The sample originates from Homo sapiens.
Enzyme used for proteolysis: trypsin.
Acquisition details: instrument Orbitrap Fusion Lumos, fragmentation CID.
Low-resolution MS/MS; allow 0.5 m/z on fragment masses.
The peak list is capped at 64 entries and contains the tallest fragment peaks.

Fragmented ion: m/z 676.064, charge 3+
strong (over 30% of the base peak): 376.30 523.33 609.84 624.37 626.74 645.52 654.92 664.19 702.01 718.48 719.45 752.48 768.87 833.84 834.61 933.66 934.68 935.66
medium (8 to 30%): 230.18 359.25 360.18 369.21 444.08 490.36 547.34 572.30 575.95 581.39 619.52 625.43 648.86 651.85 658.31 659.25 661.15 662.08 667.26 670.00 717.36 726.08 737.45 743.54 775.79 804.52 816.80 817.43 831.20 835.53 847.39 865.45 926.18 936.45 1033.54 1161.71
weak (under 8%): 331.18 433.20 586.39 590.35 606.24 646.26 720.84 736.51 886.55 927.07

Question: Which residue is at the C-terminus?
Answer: Lysine [K].

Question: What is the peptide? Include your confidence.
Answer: (+229.16)-YLLVPAFQGALTM(+15.99)K(+229.16)
Match confidence: secure
Lower-ranked matches: nothing close

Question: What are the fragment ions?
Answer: 645.52 [b(10)++], 718.48 [b(4)], 624.37 [y(3)], 609.84 [b(9)++], 752.48 [b(12)++], 702.01 [b(11)++], 523.33 [y(2)], 654.92 [y(10)++], 719.45 [b(4) isotope], 376.30 [y(1)], 737.45 [y(4)], 359.25 [y(1)-NH3], 743.54 [b(12)-H2O++], 865.45 [y(6)], 1161.71 [b(8)], 625.43 [y(3) isotope], 1033.54 [b(7)], 619.52 [b(3)], 369.21 [y(4)++], 581.39 [b(8)++], 886.55 [b(6)], 433.20 [y(6)++]

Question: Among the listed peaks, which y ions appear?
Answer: y1, y2, y3, y4, y6 and y10.

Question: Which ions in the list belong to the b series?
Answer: b3, b4, b6, b7, b8, b9, b10, b11 and b12.

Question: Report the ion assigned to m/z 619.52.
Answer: The peak at m/z 619.52 is the ion b(3), which here means the first 3 residues (YLL), charge 1+.